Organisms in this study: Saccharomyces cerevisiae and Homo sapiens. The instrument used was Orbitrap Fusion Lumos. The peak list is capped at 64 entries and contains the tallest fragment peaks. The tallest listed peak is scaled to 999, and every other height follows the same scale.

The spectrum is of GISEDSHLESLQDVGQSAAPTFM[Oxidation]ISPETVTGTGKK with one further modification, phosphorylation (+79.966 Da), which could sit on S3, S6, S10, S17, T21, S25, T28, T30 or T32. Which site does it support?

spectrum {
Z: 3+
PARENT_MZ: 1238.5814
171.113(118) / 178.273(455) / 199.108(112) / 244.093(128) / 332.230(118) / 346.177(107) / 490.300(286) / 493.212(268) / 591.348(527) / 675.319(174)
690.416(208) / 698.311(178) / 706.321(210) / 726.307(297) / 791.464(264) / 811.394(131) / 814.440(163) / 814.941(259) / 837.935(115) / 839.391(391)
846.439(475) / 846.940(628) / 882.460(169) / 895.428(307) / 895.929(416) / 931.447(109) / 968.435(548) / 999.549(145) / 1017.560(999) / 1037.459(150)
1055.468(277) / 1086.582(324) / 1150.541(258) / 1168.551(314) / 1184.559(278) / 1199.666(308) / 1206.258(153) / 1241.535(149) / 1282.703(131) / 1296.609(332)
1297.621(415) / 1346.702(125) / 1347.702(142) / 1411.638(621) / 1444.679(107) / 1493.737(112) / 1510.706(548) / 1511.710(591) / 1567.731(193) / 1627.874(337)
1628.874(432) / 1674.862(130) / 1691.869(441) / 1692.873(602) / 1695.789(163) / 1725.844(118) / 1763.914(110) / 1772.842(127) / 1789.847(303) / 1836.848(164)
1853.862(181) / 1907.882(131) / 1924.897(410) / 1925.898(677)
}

GISEDSHLESLQDVGQSAAPTFM[Oxidation]IS[Phospho]PETVTGTGKK, modified at S25. A fit to y8 at 791.464 and y10 at 1017.560 is obtained with S25 and not with T28. Take y11 at 1184.559 and y13 at 1444.679: this evidence fits S25 and not T21. Ion(s) y6 at 591.348, y8 at 791.464 and y10 at 1017.560: match for S25, no match for T30.

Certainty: very high
Peaks accounted for: b2 (171.11) | internal-PT (199.11) | internal-QD (244.09) | y3 (332.23) | internal-PTF (346.18) | y5 (490.30) | internal-PTFM[Oxidation] (493.21) | y6 (591.35) | y7 (690.42) | a7 (698.31) | b13^2 (706.32) | b7 (726.31) | y8 (791.46) | a8 (811.39) | b8 (839.39) | y16-98^2 (846.44) | y16-98^2+i (846.94) | y16^2 (895.43) | y16^2+i (895.93) | b9 (968.44) | y10-18 (999.55) | y10 (1017.56) | b10-18 (1037.46) | b10 (1055.47) | y11-98 (1086.58) | b11-18 (1150.54) | b11 (1168.55) | y11 (1184.56) | y12-98 (1199.67) | b12 (1296.61) | b12+i (1297.62) | y13-98 (1346.70) | y13-98+i (1347.70) | b13 (1411.64) | y13 (1444.68) | b14 (1510.71) | b14+i (1511.71) | b15 (1567.73) | y16-98 (1691.87) | y16-98+i (1692.87) | b16 (1695.79) | y16-64 (1725.84) | y16 (1789.85) | b18 (1853.86) | b19-17 (1907.88) | b19 (1924.90) | b19+i (1925.90)